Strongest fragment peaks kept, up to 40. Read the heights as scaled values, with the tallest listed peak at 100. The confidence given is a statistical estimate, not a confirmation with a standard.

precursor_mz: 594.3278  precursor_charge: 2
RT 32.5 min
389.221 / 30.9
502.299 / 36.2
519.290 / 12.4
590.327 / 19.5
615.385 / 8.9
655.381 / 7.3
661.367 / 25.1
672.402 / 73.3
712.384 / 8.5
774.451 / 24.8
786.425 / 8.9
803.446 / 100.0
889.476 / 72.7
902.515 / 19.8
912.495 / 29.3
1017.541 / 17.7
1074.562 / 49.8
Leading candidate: LGDVMGILNQK
P(correct): 99%
Calculated mass: 1186.6380 Da
Intensity explained: 59%
Bond coverage: 7 of 10
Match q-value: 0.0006
Neutral mass: 1186.641 Da
Matched peaks: 502.30 is y4 | 615.39 is y5 | 655.38 is y6-NH3 | 672.40 is y6 | 786.43 is y7-NH3 | 803.45 is y7 | 902.52 is y8 | 1017.54 is y9 | 1074.56 is y10

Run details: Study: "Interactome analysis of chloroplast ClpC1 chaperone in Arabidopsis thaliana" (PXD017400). The sample comes from Arabidopsis thaliana. The enzyme used for digestion was trypsin. Instrument = Q Exactive.